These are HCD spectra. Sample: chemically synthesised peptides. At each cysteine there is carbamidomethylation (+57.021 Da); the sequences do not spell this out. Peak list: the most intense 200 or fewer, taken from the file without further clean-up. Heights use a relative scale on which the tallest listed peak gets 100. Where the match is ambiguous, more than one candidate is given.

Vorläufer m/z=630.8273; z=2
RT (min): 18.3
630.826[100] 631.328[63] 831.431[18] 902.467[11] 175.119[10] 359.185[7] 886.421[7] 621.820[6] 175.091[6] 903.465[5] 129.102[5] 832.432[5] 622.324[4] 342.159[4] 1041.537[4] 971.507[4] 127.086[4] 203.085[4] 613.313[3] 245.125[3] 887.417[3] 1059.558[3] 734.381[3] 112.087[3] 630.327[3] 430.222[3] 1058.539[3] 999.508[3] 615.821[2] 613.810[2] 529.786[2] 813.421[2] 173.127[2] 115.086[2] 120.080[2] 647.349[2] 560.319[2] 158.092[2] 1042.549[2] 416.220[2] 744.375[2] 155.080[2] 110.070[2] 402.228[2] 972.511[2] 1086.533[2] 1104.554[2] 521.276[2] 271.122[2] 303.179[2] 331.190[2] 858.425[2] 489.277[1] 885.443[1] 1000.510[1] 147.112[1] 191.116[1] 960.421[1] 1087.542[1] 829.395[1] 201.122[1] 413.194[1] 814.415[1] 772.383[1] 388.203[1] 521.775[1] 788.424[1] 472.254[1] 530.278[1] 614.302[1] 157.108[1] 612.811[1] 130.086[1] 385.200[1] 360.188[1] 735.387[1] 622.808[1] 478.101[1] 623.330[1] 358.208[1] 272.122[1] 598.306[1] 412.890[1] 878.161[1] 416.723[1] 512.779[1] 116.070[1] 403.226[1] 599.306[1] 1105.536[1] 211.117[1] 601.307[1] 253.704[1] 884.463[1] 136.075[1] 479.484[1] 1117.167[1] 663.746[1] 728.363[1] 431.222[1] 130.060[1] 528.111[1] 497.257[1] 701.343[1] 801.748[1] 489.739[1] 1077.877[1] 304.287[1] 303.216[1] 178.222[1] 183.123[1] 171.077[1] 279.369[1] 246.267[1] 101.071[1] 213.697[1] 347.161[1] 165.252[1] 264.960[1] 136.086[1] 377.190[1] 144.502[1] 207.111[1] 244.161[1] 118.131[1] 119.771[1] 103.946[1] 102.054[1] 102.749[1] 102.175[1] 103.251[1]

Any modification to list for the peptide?
No modifications to list.

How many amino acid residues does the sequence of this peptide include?
Residue count: 13.

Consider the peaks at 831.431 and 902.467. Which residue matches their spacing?
It works out to 71.036, which fits alanine (A) (residue mass 71.037).

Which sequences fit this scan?
AMRAPSSAGGLSR
Conf.: 99%
Close rivals: -

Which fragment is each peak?
630.83 precursor^2
631.33 precursor^2+i
831.43 y9
902.47 y10
175.12 y1
359.19 b3
886.42 b10
621.82 precursor-H2O^2
175.09 a2
903.47 y10+i
832.43 y9+i
622.32 precursor-H2O^2+i
342.16 b3-NH3
1041.54 y11-NH3
971.51 a11
203.09 b2
245.13 y2-NH3
887.42 b10+i
734.38 y8
112.09 immonium R-NH3
430.22 b4
1058.54 a12
999.51 b11
529.79 y11^2
813.42 y9-H2O
173.13 int LS-CO
647.35 y7
560.32 y6
158.09 y1-NH3
1042.55 y11-NH3+i
416.22 y9^2
402.23 a4
972.51 a11+i
1086.53 b12
521.28 y11-NH3^2
331.19 a3
858.43 a10
489.28 y5
885.44 y10-NH3
1000.51 b11+i
1087.54 b12+i
829.40 b9
201.12 int LS
413.19 b4-NH3
772.38 b8
521.78 y11-NH3^2+i
472.25 y5-NH3
614.30 b6
157.11 y1-H2O
360.19 b3+i
735.39 y8+i
358.21 y3-NH3
272.12 int PSS
416.72 y9^2+i
884.46 y10-H2O
431.22 b4+i
701.34 b7

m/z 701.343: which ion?
m/z: 701.343 | Ion: b7 | Description: the first 7 residues (AMRAPSS), charge 1+

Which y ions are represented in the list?
y1, y5, y6, y7, y8, y9, y10 and y11.

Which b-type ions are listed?
b2, b3, b4, b6, b7, b8, b9, b10, b11 and b12.